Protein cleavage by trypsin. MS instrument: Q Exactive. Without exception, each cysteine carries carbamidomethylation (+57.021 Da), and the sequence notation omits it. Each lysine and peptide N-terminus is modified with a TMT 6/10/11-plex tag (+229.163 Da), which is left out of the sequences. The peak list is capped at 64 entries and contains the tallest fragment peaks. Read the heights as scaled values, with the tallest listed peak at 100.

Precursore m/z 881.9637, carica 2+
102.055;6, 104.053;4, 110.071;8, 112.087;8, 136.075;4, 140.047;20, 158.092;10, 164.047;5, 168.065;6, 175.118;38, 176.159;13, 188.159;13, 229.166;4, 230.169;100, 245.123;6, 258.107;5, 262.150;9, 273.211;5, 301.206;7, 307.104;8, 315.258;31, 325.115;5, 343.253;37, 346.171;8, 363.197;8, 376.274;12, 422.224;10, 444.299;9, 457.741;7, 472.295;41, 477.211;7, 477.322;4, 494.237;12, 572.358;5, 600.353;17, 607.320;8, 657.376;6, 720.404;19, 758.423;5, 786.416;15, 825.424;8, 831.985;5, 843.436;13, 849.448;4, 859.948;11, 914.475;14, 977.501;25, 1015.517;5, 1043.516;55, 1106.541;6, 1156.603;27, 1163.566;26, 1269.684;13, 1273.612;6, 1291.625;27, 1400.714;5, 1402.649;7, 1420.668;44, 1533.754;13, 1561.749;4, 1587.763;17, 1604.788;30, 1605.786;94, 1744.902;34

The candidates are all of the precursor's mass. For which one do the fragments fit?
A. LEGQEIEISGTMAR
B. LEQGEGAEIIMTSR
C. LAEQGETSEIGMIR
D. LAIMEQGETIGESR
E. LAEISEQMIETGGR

B
b and y ions matched: 9 for A, 23 for B, 3 for C, 4 for D and 3 for E.

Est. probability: 0.99
Peak identities: {"102.055": "immonium E", "104.053": "immonium M", "112.087": "immonium R-NH3", "158.092": "y1-NH3", "175.118": "y1", "230.169": "intact tag", "245.123": "y2-NH3", "258.107": "int EQ", "262.150": "y2", "315.258": "a1", "343.253": "b1", "346.171": "y3-NH3", "363.197": "y3", "444.299": "a2", "472.295": "b2", "477.211": "y4-NH3", "494.237": "y4", "572.358": "a3", "600.353": "b3", "607.320": "y5", "657.376": "b4", "720.404": "y6", "758.423": "a5", "786.416": "b5", "825.424": "b6-H2O", "843.436": "b6", "849.448": "y7", "914.475": "b7", "977.501": "y9", "1015.517": "a8", "1043.516": "b8", "1106.541": "y10", "1156.603": "b9", "1163.566": "y11", "1269.684": "b10", "1273.612": "y12-H2O", "1291.625": "y12", "1400.714": "b11", "1402.649": "y13-H2O", "1420.668": "y13"}